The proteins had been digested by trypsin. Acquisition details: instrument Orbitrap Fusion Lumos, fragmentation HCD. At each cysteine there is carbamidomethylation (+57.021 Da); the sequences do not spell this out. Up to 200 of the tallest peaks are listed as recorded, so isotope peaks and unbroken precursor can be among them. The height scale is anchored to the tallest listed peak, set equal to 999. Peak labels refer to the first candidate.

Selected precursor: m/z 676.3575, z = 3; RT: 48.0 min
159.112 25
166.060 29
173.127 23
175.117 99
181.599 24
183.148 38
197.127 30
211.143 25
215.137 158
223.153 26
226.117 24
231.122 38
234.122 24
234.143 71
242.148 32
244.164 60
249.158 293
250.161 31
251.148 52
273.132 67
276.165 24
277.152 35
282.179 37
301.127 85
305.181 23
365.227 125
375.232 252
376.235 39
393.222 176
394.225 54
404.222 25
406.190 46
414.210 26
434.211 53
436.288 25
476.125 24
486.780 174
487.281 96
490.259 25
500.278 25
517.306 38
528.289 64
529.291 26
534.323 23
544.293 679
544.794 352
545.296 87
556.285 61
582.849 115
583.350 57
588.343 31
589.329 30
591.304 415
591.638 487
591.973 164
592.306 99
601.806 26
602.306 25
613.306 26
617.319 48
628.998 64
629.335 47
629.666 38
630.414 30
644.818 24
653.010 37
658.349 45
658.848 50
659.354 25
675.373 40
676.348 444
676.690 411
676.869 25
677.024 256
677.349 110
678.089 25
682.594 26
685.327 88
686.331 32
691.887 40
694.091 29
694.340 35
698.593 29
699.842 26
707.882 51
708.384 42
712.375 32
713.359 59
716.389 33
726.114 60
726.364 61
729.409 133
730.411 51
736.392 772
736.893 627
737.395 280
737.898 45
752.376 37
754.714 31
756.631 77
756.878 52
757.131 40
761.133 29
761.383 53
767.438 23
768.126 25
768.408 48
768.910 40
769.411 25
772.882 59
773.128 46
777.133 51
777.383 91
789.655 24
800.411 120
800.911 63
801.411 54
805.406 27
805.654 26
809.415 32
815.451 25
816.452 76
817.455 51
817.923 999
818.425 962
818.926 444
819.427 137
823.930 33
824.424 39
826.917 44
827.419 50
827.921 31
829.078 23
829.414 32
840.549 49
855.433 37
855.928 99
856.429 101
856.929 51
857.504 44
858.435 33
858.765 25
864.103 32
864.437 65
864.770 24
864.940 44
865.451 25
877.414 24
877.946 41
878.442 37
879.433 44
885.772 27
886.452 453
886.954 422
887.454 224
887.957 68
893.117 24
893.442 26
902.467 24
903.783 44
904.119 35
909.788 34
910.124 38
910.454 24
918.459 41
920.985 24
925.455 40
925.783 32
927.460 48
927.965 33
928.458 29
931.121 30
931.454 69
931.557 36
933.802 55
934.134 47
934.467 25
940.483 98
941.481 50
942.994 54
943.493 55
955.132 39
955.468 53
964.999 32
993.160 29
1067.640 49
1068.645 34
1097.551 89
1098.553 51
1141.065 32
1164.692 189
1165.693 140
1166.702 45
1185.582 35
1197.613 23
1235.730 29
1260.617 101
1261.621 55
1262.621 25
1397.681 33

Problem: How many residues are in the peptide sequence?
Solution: Number of residues: 19.

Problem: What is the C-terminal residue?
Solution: Residue: arginine (R).

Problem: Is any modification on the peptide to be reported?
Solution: None.

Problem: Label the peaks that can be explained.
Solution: y1 (175.117); int. IH-28 (223.153); int. IH (251.148); int. HY-28 (273.132); y2 (276.165); int. HY (301.127); a4 (365.227); y3 (375.232); y3 isotope (376.235); b4 (393.222); b4 isotope (394.225); int. IHY (414.210); y9^2 (486.780); y9^2 isotope (487.281); y4 (490.259); a5 (528.289); a5 isotope (529.291); y10^2 (544.293); y10^2 isotope (544.794); y10^2 2nd isotope (545.296); b5 (556.285); y5 (589.329); y16^3 (591.304); y16^3 isotope (591.638); y16^3 2nd isotope (591.973); y16^3 3rd isotope (592.306); y11^2 (601.806); y11^2 isotope (602.306); b6 (613.306); y17^3 (628.998); y17^3 isotope (629.335); y17^3 2nd isotope (629.666); y12^2 (658.349); y12^2 isotope (658.848); y12^2 2nd isotope (659.354); y13^2 (707.882); y13^2 isotope (708.384); b7 (712.375); y14^2 (736.392); y14^2 isotope (736.893); y14^2 2nd isotope (737.395); y14^2 3rd isotope (737.898); y15-17^2 (809.415); y8 (816.452); y8 isotope (817.455); y15^2 (817.923); y15^2 isotope (818.425); y15^2 2nd isotope (818.926); y15^2 3rd isotope (819.427); b16^2 (826.917); b16^2 isotope (827.419); b16^2 2nd isotope (827.921); y16-17^2 (877.946); y16-17^2 isotope (878.442); y16^2 (886.452); y16^2 isotope (886.954); y16^2 2nd isotope (887.454); y16^2 3rd isotope (887.957); b18-17^2 (918.459); b9 (940.483); b9 isotope (941.481); y17^2 (942.994); y17^2 isotope (943.493); y11-17 (1185.582)

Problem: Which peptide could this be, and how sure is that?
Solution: AAIHYGVIDDRGGLVDVTR
Reliability: high, 99%